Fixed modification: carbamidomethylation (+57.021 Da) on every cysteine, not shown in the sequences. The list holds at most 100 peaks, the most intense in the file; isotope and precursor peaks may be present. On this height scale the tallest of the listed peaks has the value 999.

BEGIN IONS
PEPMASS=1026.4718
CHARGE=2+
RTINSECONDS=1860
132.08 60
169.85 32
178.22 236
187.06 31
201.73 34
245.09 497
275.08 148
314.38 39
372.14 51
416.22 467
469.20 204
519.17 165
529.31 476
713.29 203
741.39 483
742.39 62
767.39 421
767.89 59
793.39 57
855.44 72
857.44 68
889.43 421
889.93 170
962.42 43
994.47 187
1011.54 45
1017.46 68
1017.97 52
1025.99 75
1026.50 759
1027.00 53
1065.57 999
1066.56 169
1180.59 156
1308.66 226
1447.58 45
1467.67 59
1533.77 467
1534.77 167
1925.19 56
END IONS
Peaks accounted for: y4 at 416.22, y5 +L at 529.31, y7 +PD at 741.39, y8 +N at 855.44, y10 +PL at 1065.57, y11 +D at 1180.59, y13 +GA at 1308.66, y15 +PQ at 1533.77, y15++ at 767.39, y17++ +PM(+15.99) at 889.43, b2 +NC at 275.08, b4 +PM(+15.99) at 519.17, y17-CH4SO++ at 857.44, prec-CH4SO++ at 994.47, prec-H2O++ at 1017.46, PM(+15.99) internal at 245.09, PQGAD internal at 469.20, y7 13C at 742.39, y15++ 13C at 767.89, y17++ 13C at 889.93, prec-H2O++ 13C at 1017.97, y10 13C at 1066.56, y15 13C at 1534.77
Top candidate: NCPM(+15.99)PQGADPLNPDLPSGR - 99%
Precursor error: +4.4 ppm
Cleavages seen: 9 of 18
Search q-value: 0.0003
Order not fixed by the main ion series: N1-C2, P3-M4, P5-Q6, G7-A8, P10-L11, P13-D14, P16-R19

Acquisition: Fragmentation: HCD; instrument: Orbitrap Fusion ETD. Origin: chemical peptide synthesis.